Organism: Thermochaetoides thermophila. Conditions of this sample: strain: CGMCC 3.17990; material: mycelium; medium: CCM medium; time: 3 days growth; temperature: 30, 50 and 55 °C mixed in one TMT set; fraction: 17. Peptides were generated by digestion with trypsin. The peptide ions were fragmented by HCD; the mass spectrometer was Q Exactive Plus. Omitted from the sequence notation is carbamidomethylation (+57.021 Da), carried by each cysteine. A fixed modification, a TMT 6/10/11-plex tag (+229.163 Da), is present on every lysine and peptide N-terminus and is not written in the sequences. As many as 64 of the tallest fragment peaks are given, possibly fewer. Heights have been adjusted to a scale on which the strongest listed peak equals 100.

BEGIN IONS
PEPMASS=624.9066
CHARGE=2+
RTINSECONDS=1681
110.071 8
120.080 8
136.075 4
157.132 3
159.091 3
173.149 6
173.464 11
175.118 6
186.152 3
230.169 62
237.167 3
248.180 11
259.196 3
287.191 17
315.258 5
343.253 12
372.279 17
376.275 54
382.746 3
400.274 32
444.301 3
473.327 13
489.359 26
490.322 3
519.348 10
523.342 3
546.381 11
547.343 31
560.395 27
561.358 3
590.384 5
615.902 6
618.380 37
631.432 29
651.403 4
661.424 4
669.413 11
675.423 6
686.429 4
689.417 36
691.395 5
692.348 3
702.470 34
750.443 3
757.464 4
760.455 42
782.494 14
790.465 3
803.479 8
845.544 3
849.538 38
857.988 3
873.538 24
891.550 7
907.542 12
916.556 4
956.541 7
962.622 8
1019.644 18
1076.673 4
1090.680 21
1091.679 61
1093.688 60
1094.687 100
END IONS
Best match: GLFAAALK
P(correct): 0.99
Modifications: only the fixed ones
Precursor error: -1.7 ppm
Intensity explained: 54%
Source protein: Putative glycolipid transporter protein (CTHT_0030870, G0S465)
Residues: 150-157
Protein's organism: Chaetomium thermophilum
Precursor neutral mass: 1247.799 Da
Labelled peaks: 376.28 -> y1 | 489.36 -> y2 | 560.40 -> y3 | 631.43 -> y4 | 702.47 -> y5 | 849.54 -> y6 | 962.62 -> y7 | 287.19 -> b1 | 400.27 -> b2 | 547.34 -> b3 | 618.38 -> b4 | 689.42 -> b5 | 760.46 -> b6 | 873.54 -> b7 | 259.20 -> a1 | 372.28 -> a2 | 519.35 -> a3 | 590.38 -> a4 | 661.42 -> a5 | 845.54 -> a7 | 615.90 -> p-H2O 2+ | 120.08 -> F immonium | 230.17 -> whole tag